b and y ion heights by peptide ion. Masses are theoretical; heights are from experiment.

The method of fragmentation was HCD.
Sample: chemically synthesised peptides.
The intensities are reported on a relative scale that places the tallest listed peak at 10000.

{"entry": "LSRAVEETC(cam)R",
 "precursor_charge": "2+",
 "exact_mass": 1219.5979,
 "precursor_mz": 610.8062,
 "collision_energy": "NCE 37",
 "ions": [[175.1190,6099,"y1"],[201.1234,1100,"b2"],[335.1496,800,"y2"],[357.2245,3000,"b3"],[428.2616,1000,"b4"],[436.1973,4399,"y3"],[510.7482,1500,"y8^2"],[527.3300,1600,"b5"],[554.2642,2000,"y9^2"],[565.2399,2700,"y4"],[656.3726,4700,"b6"],[694.2825,4800,"y5"],[785.4152,5000,"b7"],[793.3509,4700,"y6"],[864.3880,10000,"y7"],[886.4629,2300,"b8"],[1046.4935,1500,"b9"]]}

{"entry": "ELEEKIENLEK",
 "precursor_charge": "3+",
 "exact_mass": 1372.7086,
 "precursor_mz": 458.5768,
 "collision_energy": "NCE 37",
 "ions": [[147.1128,10000,"y1"],[243.1339,3589,"b2"],[276.1554,5640,"y2"],[389.2395,2820,"y3"],[437.2556,2435,"y7^2"],[503.2824,5127,"y4"],[614.3088,2949,"b10^2"],[629.3141,385,"b5"],[632.3250,7822,"y5"],[745.4091,7949,"y6"],[873.5040,2051,"y7"],[985.4836,256,"b8"],[1002.5466,256,"y8"]]}

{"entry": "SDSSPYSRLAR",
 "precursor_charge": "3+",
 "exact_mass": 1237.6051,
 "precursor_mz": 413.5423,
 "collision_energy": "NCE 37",
 "ions": [[175.1190,9502,"y1"],[203.0663,4800,"b2"],[246.1561,600,"y2"],[301.6903,900,"y5^2"],[359.2401,1100,"y3"],[383.2219,2200,"y6^2"],[431.7483,10000,"y7^2"],[475.2643,3101,"y8^2"],[518.7803,9102,"y9^2"],[576.2938,1700,"y10^2"],[602.3733,500,"y5"],[765.4366,500,"y6"],[862.4894,600,"y7"]]}

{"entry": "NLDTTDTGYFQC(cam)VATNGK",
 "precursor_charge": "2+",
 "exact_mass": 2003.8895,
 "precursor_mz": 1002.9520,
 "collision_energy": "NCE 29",
 "ions": [[147.1128,700,"y1"],[204.1343,3701,"y2"],[228.1343,9302,"b2"],[318.1772,3999,"y3"],[343.1612,3501,"b3"],[419.2249,5801,"y4"],[444.2089,2800,"b4"],[490.2620,10000,"y5"],[545.2566,800,"b5"],[589.3304,3000,"y6"],[660.2835,1100,"b6"],[749.3610,5601,"y7"],[761.3312,1100,"b7"],[818.3527,700,"b8"],[877.4196,3799,"y8"],[981.4160,800,"b9"],[1024.4880,7798,"y9"],[1128.4844,600,"b10"],[1187.5514,3701,"y10"],[1244.5729,6899,"y11"],[1256.5430,300,"b11"],[1345.6205,5098,"y12"],[1416.5736,300,"b12"],[1460.6475,3999,"y13"],[1561.6952,3401,"y14"],[1662.7428,1700,"y15"],[1777.7698,1700,"y16"]]}